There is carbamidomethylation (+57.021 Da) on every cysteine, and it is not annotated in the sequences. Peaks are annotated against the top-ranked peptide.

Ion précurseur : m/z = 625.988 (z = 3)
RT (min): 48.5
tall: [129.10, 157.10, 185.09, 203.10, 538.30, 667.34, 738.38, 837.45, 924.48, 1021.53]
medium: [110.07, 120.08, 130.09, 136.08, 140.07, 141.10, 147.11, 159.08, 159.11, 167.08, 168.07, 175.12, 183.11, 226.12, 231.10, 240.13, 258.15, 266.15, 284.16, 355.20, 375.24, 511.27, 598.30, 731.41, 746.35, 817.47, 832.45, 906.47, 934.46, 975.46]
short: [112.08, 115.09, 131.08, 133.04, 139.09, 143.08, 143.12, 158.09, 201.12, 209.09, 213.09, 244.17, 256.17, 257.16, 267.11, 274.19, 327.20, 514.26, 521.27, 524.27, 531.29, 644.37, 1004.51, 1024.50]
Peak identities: [(147.11, "y1"), (531.29, "y4"), (266.15, "y4^2"), (644.37, "y5"), (731.41, "y6"), (832.45, "y7"), (159.08, "b2"), (129.10, "y1-H2O"), (130.09, "y1-NH3"), (257.16, "y2-H2O"), (258.15, "y2-NH3"), (514.26, "y4-NH3"), (131.08, "a2")]
Peptide candidates:
1) SASSSAAGSPAGLTSLQQQK	90%
Modified residues: none
Formula: C76H130N24O31
Calculated monoisotopic mass: 1874.9334 Da
Intensity explained: 14%
Source protein: Vacuolar protein sorting-associated protein 37A (Vps37a, Q8CHS8)
Protein positions: 10-29
Taxon: Mus musculus
Likely interfering peptide: TEPSVAEYTVR, 2+, precursor 626.32. Ions: y1 175.12, b2 231.10, y2 274.19, y3 375.24, y4 538.30, y5 667.34, y6 738.38, y7 837.45, y8 924.48, y9 1021.53

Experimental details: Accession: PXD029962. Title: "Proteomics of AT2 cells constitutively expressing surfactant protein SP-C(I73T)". Organism of origin: Mus musculus. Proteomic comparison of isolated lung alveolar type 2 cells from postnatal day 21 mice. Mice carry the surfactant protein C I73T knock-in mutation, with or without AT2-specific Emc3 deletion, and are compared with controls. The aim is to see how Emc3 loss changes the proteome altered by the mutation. The sample: strain: C57BL/6J; material: isolated lung alveolar type 2 cells; genotype: Sftpc I73T knock-in (I73T/CreERT). Protease: trypsin. Spectra were recorded on Q Exactive HF using HCD fragmentation.